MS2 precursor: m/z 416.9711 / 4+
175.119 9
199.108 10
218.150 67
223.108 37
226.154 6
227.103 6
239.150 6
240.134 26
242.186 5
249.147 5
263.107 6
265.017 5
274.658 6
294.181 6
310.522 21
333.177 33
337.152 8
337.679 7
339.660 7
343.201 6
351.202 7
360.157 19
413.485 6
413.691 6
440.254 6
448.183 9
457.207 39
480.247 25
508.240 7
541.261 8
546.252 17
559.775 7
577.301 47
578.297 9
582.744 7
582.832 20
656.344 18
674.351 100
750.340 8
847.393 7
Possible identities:
1. LKSYENQKPPFDAK | 0.90
Formula: C76H117N19O23
Precursor mass error: -1.0 ppm
Intensity explained: 58%
Organism: Mus musculus
Precursor neutral mass: 1663.855 Da
Stretches of unproven order: L1-K2, S3-K8, A13-K14
Annotation: y(2) at 218.150, y(3) at 333.177, y(4) at 480.247, y(5) at 577.301, y(6) at 674.351, y(6)^2 at 337.679, b(2) at 242.186, y(6)-H2O at 656.344, y(10)-H2O^2 at 578.297, int. KP at 226.154, int. PFD at 360.157, int. PPFD at 457.207, int. KSYE at 508.240

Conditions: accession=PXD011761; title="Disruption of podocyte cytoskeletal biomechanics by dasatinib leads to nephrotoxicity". In terms of species, the sample is from Mus musculus. Sample conditions: strain: conditionally immortalized mouse podocyte line; material: differentiated podocytes (cultured cells); treatment: dasatinib; dose: 2 µM; time: 1 h treatment; extract: phosphotyrosine immunoprecipitation, in-gel trypsin digest. Protease: trypsin. The instrument used was Q Exactive.